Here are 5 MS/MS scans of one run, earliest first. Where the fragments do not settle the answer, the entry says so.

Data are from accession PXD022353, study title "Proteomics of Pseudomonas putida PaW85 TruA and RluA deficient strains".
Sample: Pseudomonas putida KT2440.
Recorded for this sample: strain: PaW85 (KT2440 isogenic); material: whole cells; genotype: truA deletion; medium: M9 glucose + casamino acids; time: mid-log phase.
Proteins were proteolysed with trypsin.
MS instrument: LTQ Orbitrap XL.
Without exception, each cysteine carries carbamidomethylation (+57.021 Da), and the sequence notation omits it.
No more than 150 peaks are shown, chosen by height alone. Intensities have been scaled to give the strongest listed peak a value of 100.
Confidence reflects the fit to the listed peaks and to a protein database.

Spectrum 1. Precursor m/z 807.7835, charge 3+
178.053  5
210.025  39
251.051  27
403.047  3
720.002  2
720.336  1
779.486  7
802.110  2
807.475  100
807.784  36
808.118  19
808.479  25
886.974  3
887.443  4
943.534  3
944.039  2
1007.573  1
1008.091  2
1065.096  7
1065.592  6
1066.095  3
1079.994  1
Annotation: 943.53 (y16++); 1007.57 (y17++ +K); 1065.10 (y18++ +D); 944.04 (y16++ isotope); 1065.59 (y18++ isotope); 1066.10 (y18++ 2nd isotope)
Match: YKDKLVLRPQEISNHPEVVR selected as M+1 (60%)
Observed mass: 2420.329 Da (M+1 peak)

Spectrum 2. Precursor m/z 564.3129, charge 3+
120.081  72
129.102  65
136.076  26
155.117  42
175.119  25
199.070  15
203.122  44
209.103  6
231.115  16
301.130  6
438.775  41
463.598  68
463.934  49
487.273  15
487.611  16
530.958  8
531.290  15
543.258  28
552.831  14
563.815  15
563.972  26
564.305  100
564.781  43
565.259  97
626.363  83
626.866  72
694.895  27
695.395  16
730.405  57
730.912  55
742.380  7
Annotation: 175.12 (y1+ +R); 438.78 (y7++); 552.83 (y9++ +LD); 626.36 (y10++ +F); 694.90 (y11++ +H); 463.60 (y11+++); 730.41 (y12++ +A); 530.96 (y13+++ +M); 231.12 (b2+ +VM); 487.27 (y8-H2O++); 203.12 (a2+); 209.10 (internal-AH); 120.08 (imm(F)); 136.08 (imm(Y)); 463.93 (y11+++ isotope); 531.29 (y13+++ isotope); 626.87 (y10++ isotope); 695.40 (y11++ isotope); 730.91 (y12++ isotope)
Match: VMAHFLDGLVIYRR selected as M+1 (90%)
Mods: none
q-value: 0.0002
From protein: DUF1456 family protein (PP_1190, Q88NL7)
Observed mass: 1689.917 Da (M+1 peak)

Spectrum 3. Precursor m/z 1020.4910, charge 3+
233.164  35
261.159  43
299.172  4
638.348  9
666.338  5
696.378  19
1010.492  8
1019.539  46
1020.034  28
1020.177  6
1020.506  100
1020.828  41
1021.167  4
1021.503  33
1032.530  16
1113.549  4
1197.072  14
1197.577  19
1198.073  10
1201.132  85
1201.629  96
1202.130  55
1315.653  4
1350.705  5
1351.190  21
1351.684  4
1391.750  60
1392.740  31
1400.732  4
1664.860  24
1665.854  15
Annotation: 1032.53 (y9+); 1197.07 (y22++); 299.17 (b3+ +NIA); 666.34 (b6+ +MHV); 638.35 (a6+); 1197.58 (y22++ isotope); 1198.07 (y22++ 2nd isotope)
Match: NIAMHVAASNPEFLDSSEISAEAIEREK selected as M+1 (40%) or NIAMHVAASN[+0.9840]PEFLDSSEISAEAIEREK (10%)
Deamidation and a 13C precursor both add about 1 Da.
Observed mass: 3058.451 Da (M+1 peak)

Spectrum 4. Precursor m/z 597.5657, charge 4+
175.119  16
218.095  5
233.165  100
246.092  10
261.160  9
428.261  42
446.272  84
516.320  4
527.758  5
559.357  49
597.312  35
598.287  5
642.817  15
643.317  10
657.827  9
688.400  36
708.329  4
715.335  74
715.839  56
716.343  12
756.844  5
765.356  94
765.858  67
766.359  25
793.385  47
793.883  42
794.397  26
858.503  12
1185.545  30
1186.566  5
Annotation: 175.12 (y1+ +R); 446.27 (y4+ +GLT); 559.36 (y5+ +I); 688.40 (y6+ +E); 858.50 (y8+ +GL); 657.83 (b12++); 715.34 (b13++ +D); 793.39 (b15++ +VG); 428.26 (y4-H2O+); 527.76 (b10-H2O++); 597.31 (precursor++++); 715.84 (b13++ isotope); 716.34 (b13++ 2nd isotope); 793.88 (b15++ isotope)
Match: FGLRGHESSTLEDVGLEIGLTR selected as M+1 (90%)
Mods: none
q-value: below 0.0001
From protein: RNA polymerase sigma factor RpoS (rpoS, Q88ME8)
Observed mass: 2386.234 Da (M+1 peak)

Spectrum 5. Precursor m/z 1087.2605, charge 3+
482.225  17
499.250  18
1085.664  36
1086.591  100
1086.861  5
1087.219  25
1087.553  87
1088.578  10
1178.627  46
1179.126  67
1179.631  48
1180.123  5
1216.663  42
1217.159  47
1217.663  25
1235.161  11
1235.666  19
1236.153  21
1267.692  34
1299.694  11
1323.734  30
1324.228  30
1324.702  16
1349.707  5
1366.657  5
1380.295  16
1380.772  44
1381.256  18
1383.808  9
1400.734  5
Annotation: 1383.81 (y13+); 1216.66 (y24++); 1323.73 (y26++ +LT); 1380.30 (y27++ +I); 499.25 (b5+); 482.23 (b5-NH3+); 1086.59 (precursor+++); 1217.16 (y24++ isotope); 1217.66 (y24++ 2nd isotope); 1324.23 (y26++ isotope)
Match: GLDNVILTPHIGGSTAEAQANIGLEVAEKLVK selected as M+2 (55%)
Observed mass: 3258.760 Da (M+2 peak)